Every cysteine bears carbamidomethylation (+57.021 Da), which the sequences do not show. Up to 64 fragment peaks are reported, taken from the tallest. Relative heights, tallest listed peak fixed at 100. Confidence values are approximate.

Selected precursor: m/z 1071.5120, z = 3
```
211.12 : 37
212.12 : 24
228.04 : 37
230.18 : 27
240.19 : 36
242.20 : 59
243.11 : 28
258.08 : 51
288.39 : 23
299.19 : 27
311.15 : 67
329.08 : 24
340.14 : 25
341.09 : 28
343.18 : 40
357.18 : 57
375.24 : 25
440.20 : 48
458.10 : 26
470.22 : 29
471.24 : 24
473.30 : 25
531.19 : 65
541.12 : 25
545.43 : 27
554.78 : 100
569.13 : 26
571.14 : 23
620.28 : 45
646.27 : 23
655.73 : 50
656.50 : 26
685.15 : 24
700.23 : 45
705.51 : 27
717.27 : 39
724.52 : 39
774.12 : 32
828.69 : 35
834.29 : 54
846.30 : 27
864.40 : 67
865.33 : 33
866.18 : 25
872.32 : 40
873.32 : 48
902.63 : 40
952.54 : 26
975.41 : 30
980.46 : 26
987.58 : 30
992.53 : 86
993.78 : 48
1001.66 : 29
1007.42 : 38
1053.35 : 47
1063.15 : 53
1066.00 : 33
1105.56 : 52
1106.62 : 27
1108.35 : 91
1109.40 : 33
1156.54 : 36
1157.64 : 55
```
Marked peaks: 375.24: y3 +LDK, 531.19: y4 +R, 646.27: y5 +D, 717.27: y6 +A, 864.40: y7 +F, 992.53: y8 +Q, 1105.56: y9 +I, 724.52: y12^2 +NDL, 774.12: y13^2 +V, 902.63: y15^2 +QE, 987.58: y17^2 +AV, 1053.35: y18^2 +M, 240.19: b2 +[Gln->pyro-Glu]-QQ, 311.15: b3 +A, 440.20: b4 +E, 980.46: b9, 1108.35: b10 +Q, 554.78: b10^2, 620.28: b11^2 +M, 655.73: b12^2 +A, 705.51: b13^2 +V, 834.29: b15^2 +QE, 975.41: y8-17, 865.33: y7 iso1, 1106.62: y9 iso1, 1109.40: b10 iso1
Hits:
1) [Gln->pyro-Glu]-QQAESSDHNQMAVQEVNDLIQFADRLDK - 0.90
PTMs: cyclisation to pyroglutamate on the N-terminus
Elemental formula: C134H210N40O50S
Precursor error: +9.4 ppm
From protein: Uncharacterized protein YaaN (yaaN, P37535)
Organism: Bacillus subtilis
Order not shown by the fragments: Q1-Q2, S5-N9, Q14-E15, N17-L19, L26-K28

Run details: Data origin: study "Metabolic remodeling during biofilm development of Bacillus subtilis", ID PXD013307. Species of origin: Bacillus subtilis subsp. subtilis NCIB 3610 = ATCC 6051 = DSM 10. Sample details: strain: NCIB 3610; material: pellicle biofilm cells; time: 32 h. Protein cleavage by trypsin. Fragmentation used: HCD. Fragment tolerance: 0.5 m/z.